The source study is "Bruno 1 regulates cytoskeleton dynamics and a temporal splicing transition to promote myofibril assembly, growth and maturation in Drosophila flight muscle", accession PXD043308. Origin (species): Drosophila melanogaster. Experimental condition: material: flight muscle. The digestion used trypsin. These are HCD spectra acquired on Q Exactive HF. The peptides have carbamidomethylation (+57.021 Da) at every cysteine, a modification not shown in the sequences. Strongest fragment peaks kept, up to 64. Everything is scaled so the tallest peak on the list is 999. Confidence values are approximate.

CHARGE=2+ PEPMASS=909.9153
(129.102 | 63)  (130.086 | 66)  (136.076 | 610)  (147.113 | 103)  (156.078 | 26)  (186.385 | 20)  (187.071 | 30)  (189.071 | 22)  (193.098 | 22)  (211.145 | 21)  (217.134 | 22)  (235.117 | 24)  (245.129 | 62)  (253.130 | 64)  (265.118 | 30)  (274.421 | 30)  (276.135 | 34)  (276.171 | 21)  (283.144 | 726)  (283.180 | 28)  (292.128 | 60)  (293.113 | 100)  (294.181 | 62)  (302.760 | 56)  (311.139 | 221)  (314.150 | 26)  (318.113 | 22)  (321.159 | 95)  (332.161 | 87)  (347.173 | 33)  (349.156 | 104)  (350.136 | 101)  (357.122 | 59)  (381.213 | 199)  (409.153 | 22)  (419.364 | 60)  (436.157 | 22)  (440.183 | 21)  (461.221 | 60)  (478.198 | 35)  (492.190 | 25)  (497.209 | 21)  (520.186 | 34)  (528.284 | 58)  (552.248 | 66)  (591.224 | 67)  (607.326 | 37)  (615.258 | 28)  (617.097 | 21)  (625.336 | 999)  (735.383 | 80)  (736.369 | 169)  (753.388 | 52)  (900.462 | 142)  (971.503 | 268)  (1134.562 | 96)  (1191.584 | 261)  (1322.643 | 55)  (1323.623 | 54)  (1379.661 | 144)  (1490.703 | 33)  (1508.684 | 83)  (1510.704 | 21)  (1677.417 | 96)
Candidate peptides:
- FYEGMGYAFQPFSFK | almost certain, 99%
Formula: C90H115N17O22S
Calculated monoisotopic mass: 1817.8123 Da
Matched intensity: 82%
Cleavages seen: 13 of 14
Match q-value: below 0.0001
Protein match: V-type proton ATPase subunit a (Vha100-2, Q9VE75)
Taxon: Drosophila melanogaster
Precursor neutral mass: 1817.816 Da
Residues whose order the peaks leave open: F1-Y2
Fragment assignments:
147.113  y1
294.181  y2
381.213  y3
528.284  y4
625.336  y5
753.388  y6
900.462  y7
971.503  y8
1134.562  y9
1191.584  y10
1322.643  y11
1379.661  y12
1508.684  y13
311.139  b2
440.183  b3
497.209  b4
129.102  y1-H2O
130.086  y1-NH3
276.171  y2-H2O
607.326  y5-H2O
735.383  y6-H2O
736.369  y6-NH3
1490.703  y13-H2O
283.144  a2
187.071  EG internal
189.071  GM internal
217.134  PF-CO internal
245.129  PF internal
265.118  YE-CO internal
276.135  FQ internal
292.128  GYA internal
293.113  YE internal
314.150  PFS-H2O internal
318.113  EGM internal
332.161  PFS internal
347.173  AFQ internal
350.136  YEG internal
409.153  GMGY internal
136.076  Imm-Y